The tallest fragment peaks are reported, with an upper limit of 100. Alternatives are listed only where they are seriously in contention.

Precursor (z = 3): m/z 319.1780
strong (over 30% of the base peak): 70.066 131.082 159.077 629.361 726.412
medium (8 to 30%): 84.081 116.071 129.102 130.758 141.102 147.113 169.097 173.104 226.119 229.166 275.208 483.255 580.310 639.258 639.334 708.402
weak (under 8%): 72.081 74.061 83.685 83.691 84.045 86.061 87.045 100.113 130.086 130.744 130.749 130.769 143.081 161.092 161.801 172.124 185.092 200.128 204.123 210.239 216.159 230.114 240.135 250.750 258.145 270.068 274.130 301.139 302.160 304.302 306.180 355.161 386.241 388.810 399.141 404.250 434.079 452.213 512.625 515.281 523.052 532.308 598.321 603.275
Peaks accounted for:
* 147.11 = y1
* 74.06 = y1^2
* 275.21 = y2
* 404.25 = y3
* 532.31 = y4
* 629.36 = y5
* 726.41 = y6
* 159.08 = b2
* 230.11 = b3
* 129.10 = y1-18
* 130.09 = y1-17
* 386.24 = y3-18
* 515.28 = y4-17
* 258.15 = y4-17^2
* 306.18 = y5-18^2
* 708.40 = y6-18
* 131.08 = a2
* 141.10 = int(AP-28)
* 143.08 = int(AA)
* 169.10 = int(AP)
* 226.12 = int(PQ)
* 240.14 = int(AAP)
* 355.16 = int(PQE)
* 452.21 = int(PPQE)
* 483.26 = int(PQEK)
* 580.31 = int(PPQEK)
* 70.07 = imm. P
* 84.05 = imm. E-18
* 84.08 = imm. K-17
Best match: SAAPPQEKK
Match probability: 99%
Modifications: none; Molecular formula: C41H70N12O14; Calculated monoisotopic mass: 954.5134 Da; Precursor mass error: -1.3 ppm; Bonds covered: 7 of 8; Source protein: Calpastatin (CAST, P20810); Observed mass: 954.512 Da; Residues the ladder does not order: S1-A2

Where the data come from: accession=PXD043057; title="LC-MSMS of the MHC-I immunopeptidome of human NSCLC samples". Sample origin: Homo sapiens. Sample details: material: lung tumor tissue; clinical group: non-small cell lung carcinoma; extract: MHC class I immunoprecipitation (W6/32), eluted peptides. The peptides went into the measurement without being digested by a protease. Measured on orbitrap.